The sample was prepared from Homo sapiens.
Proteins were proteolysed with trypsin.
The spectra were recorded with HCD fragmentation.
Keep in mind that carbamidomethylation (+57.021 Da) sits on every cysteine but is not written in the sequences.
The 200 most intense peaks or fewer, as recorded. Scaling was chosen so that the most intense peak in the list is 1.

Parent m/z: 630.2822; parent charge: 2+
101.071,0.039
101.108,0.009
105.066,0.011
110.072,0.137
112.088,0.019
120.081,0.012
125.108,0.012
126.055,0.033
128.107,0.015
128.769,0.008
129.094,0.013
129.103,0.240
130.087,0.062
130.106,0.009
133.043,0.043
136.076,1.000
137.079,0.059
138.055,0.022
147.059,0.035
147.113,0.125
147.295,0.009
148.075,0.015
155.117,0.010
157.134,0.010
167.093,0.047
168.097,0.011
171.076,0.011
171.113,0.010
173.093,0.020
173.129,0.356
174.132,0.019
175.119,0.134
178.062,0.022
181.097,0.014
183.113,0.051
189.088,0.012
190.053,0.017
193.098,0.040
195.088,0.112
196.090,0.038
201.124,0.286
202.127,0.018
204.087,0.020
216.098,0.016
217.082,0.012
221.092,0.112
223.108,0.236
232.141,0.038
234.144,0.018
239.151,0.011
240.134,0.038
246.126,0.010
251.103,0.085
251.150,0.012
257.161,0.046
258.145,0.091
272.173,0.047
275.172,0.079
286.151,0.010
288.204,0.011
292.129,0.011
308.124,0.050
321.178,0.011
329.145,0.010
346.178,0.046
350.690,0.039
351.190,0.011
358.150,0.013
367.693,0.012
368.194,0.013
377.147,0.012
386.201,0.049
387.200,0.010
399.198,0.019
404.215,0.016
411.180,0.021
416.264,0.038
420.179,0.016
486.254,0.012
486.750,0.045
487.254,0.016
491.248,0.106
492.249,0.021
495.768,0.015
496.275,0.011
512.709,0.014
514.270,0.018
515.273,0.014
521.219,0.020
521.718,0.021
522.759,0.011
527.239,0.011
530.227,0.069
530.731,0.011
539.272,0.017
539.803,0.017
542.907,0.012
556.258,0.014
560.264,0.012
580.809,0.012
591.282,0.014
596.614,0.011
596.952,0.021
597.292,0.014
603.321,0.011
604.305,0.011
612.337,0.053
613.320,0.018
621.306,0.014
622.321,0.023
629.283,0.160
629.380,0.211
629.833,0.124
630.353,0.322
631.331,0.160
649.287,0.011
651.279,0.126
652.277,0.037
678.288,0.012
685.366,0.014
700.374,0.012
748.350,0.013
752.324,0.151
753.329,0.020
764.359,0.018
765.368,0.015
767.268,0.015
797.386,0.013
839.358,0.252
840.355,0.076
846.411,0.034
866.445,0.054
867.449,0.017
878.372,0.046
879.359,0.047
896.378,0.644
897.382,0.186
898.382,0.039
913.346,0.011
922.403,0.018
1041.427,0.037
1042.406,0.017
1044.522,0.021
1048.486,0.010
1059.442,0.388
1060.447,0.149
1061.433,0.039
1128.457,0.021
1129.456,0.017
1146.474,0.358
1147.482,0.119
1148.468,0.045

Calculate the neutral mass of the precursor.
1258.550 Da, calculated as (m/z − 1.00728) × 2.

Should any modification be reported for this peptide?
No, none.

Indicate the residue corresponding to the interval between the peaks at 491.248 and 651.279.
The gap is 160.031, which matches cysteine (C) with carbamidomethylation, residue mass 160.031.

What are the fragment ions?
| m/z | ion |
|---|---|
| 147.113 | y1 |
| 275.172 | y2 |
| 404.215 | y3 |
| 491.248 | y4 |
| 651.279 | y5 |
| 752.324 | y6 |
| 839.358 | y7 |
| 420.179 | y7 2+ |
| 896.378 | y8 |
| 1059.442 | y9 |
| 530.227 | y9 2+ |
| 1146.474 | y10 |
| 201.124 | b2 |
| 129.103 | y1-H2O |
| 130.087 | y1-NH3 |
| 257.161 | y2-H2O |
| 258.145 | y2-NH3 |
| 386.201 | y3-H2O |
| 411.180 | y7-H2O 2+ |
| 878.372 | y8-H2O |
| 879.359 | y8-NH3 |
| 1041.427 | y9-H2O |
| 521.219 | y9-H2O 2+ |
| 1128.457 | y10-H2O |
| 183.113 | b2-H2O |
| 346.178 | b3-H2O |
| 591.282 | b6-H2O |
| 173.129 | a2 |
| 171.076 | ST-H2O internal |
| 189.088 | ST internal |
| 193.098 | YG-CO internal |
| 217.082 | SE internal |
| 221.092 | YG internal |
| 223.108 | SY-CO internal |
| 251.103 | SY internal |
| 308.124 | SYG internal |
| 101.071 | imm. Q |
| 101.108 | imm. K |
| 133.043 | imm. C(cam) |
| 136.076 | imm. Y |
| 130.106 | y1-H2O isotope |
| 137.079 | imm. Y isotope |
| 174.132 | a2 isotope |
| 202.127 | b2 isotope |
| 492.249 | y4 isotope |
| 521.718 | y9-H2O 2+ isotope |
| 530.731 | y9 2+ isotope |
| 652.277 | y5 isotope |
| 753.329 | y6 isotope |
| 840.355 | y7 isotope |
| 897.382 | y8 isotope |
| 898.382 | y8 2nd isotope |
| 1060.447 | y9 isotope |
| 1129.456 | y10-H2O isotope |
| 1147.482 | y10 isotope |

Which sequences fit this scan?
ISYGSTCSEQK - near certain

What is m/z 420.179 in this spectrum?
m/z 420.179, ion y7 2+, the last 7 residues (STCSEQK), charge 2+.

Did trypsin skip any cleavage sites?
It has none.

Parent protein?
Stabilizer of axonemal microtubules 5 (SAXO5, Q8NA69), residues 239 to 249.

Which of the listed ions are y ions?
y1, y2, y3, y4, y5, y6, y7, y8, y9 and y10.